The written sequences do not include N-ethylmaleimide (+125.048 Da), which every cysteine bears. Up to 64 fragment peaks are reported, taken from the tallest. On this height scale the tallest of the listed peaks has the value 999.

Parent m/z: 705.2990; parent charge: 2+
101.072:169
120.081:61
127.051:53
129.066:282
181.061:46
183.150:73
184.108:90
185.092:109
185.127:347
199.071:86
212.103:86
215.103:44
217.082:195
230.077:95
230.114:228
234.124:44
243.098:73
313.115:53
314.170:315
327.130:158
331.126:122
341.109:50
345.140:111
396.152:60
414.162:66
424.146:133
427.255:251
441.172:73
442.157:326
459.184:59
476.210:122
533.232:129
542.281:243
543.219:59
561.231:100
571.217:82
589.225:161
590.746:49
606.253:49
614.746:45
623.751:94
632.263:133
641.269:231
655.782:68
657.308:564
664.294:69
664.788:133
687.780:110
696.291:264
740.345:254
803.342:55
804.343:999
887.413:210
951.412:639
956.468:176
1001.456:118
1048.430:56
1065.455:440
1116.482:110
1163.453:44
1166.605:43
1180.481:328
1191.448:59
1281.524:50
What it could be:
1. GATDNFM(ox)DDIER(+10) | 99%
Elemental formula: C50[13C]6H86N12[15N]4O24S
Matched intensity: 81%
Bond coverage: 10 of 11
From protein: T-complex protein 1 subunit theta (CCT8, Q7K3J0)
Residues: 379-390
Neutral mass: 1408.583 Da
Order not fixed by the main ion series: G1-A2
Matched peaks: 185.13: y1, 314.17: y2, 427.26: y3, 542.28: y4, 657.31: y5, 804.34: y6, 951.41: y7, 476.21: y7^2+, 1065.46: y8, 533.23: y8^2+, 1180.48: y9, 590.75: y9^2+, 1281.52: y10, 641.27: y10^2+, 129.07: b2, 230.11: b3, 345.14: b4, 459.18: b5, 606.25: b6, 740.35: y6-64, 887.41: y7-64, 1001.46: y8-64, 1048.43: y8-17, 1116.48: y9-64, 1163.45: y9-17, 632.26: y10-18^2+, 212.10: b3-18, 327.13: b4-18, 441.17: b5-18, 442.16: b5-17, 589.23: b6-17, 101.07: a2, 696.29: parent-18^2+, 199.07: internal TD-18, 217.08: internal TD, 230.08: internal DN, 313.12: internal TDN-18, 331.13: internal TDN, 120.08: F immonium

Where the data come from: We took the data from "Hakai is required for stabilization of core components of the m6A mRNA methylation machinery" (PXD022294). Taxon: Drosophila melanogaster. Experimental condition: strain: S2R+; material: cells; silac mix: Hakai knockdown (heavy) vs lacZ control knockdown (light), forward. Proteolysis was carried out with trypsin. Note that the data were acquired on Q Exactive Plus with HCD fragmentation.